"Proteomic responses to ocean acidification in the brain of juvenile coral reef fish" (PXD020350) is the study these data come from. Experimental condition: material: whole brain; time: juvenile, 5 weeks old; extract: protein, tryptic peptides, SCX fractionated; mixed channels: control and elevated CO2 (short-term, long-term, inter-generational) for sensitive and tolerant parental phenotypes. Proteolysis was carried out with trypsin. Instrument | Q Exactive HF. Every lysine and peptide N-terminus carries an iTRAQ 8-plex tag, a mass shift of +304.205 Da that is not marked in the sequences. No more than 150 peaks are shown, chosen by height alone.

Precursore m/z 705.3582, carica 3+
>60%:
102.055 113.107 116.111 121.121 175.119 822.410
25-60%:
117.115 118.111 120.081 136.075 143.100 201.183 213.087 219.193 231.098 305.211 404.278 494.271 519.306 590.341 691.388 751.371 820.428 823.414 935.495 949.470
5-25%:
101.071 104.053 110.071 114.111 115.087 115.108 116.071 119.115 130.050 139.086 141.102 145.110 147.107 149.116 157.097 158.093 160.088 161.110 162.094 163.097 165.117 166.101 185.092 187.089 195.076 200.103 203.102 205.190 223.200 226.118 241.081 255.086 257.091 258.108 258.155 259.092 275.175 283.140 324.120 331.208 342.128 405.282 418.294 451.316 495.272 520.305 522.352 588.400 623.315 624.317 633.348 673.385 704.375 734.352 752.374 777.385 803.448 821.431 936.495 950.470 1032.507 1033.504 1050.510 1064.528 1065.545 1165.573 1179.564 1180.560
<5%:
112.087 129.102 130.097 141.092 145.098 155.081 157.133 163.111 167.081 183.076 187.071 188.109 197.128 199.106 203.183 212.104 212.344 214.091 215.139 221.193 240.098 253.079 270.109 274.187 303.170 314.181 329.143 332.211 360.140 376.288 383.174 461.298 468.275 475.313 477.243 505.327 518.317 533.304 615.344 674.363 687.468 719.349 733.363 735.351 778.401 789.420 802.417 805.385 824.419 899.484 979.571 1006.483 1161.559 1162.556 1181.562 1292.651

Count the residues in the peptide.
It contains 16 residues.

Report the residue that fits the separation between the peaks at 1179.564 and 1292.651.
Peak-to-peak difference 113.087; matches leucine or isoleucine (L/I), residue mass 113.084.

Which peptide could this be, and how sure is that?
* VDATEETELAQEYGVR (confidence 99%)

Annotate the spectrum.
101.07: Imm-Q
102.06: Imm-E
112.09: Imm-R-NH3
113.11: reporter
114.11: reporter
115.11: reporter
116.11: reporter
117.12: reporter
118.11: reporter
119.12: reporter
121.12: reporter
129.10: int. GV-CO
136.08: Imm-Y
157.10: int. GV
158.09: y1-NH3
175.12: y1
187.07: int. DA
200.10: int. AQ
203.10: int. TE-CO
213.09: int. TE-H2O
214.09: int. TE-H2O isotope
231.10: int. TE
240.10: int. QE-H2O
241.08: int. EE-H2O
258.11: int. QE
259.09: int. EE
274.19: y2
305.21: cleaved tag
314.18: y3-NH3
329.14: int. AQE
331.21: y3
332.21: y3 isotope
342.13: int. TEE-H2O
360.14: int. TEE
376.29: a1
404.28: b1
405.28: b1 isotope
477.24: y4-NH3
494.27: y4
495.27: y4 isotope
519.31: b2
520.31: b2 isotope
590.34: b3
623.32: y5
624.32: y5 isotope
673.39: b4-H2O
691.39: b4
733.36: y6-H2O
734.35: y6-NH3
735.35: y6-NH3 isotope
751.37: y6
752.37: y6 isotope
802.42: b5-H2O
805.39: y7-NH3
820.43: b5
821.43: b5 isotope
822.41: y7
823.41: y7 isotope
824.42: y7 2nd isotope
935.50: y8
936.50: y8 isotope
949.47: b6
950.47: b6 isotope
1032.51: b7-H2O
1033.50: b7-H2O isotope
1050.51: b7
1064.53: y9
1161.56: b8-H2O
1162.56: b8-H2O isotope
1165.57: y10
1179.56: b8
1180.56: b8 isotope
1181.56: b8 2nd isotope
1292.65: b9

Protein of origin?
Protein disulfide-isomerase (A0A3Q1E912), residues 81 to 96.